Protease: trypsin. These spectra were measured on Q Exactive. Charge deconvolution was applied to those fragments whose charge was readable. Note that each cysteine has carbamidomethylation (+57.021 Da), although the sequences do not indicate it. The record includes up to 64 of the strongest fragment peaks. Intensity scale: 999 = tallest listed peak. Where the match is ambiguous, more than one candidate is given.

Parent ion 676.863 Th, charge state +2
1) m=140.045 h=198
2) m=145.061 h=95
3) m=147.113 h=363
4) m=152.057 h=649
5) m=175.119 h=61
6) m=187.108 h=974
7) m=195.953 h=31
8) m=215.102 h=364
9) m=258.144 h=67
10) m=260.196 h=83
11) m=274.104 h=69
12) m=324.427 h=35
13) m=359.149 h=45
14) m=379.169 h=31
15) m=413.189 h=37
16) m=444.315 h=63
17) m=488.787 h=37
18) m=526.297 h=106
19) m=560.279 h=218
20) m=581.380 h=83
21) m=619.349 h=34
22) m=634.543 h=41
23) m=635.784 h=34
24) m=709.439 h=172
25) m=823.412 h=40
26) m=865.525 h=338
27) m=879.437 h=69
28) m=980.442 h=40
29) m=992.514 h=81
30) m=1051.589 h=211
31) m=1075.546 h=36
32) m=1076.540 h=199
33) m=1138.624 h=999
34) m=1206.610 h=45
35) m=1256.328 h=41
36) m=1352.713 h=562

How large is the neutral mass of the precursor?
1351.711 Da, calculated as (m/z − 1.00728) × 2.

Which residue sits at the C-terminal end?
Residue: lysine (K).

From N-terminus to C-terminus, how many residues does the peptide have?
Number of residues: 13.

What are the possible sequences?
1. DVSGEGVQHALLK [confident, 99%]

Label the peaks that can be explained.
1138.624 (y11), 187.108 (a2), 1352.713 (prec), 215.102 (b2), 147.113 (y1), 865.525 (y8), 1051.589 (y10), 709.439 (y6), 526.297 (y10++), 145.061 (internal SG), 260.196 (y2), 581.380 (y5), 274.104 (internal SGE), 444.315 (y4), 1206.610 (b12), 980.442 (b10), 488.787 (y9-H2O++), 619.349 (y12++)

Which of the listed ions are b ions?
b2, b10 and b12.

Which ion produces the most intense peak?
The peak at m/z 1138.624 belongs to y11, i.e. the last 11 residues (SGEGVQHALLK), charge 1+.

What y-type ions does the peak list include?
y1, y2, y4, y5, y6, y8, y10, y11 and y12.

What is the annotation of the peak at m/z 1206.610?
You are looking at b12 at m/z 1206.610, which corresponds to the first 12 residues (DVSGEGVQHALL), charge 1+.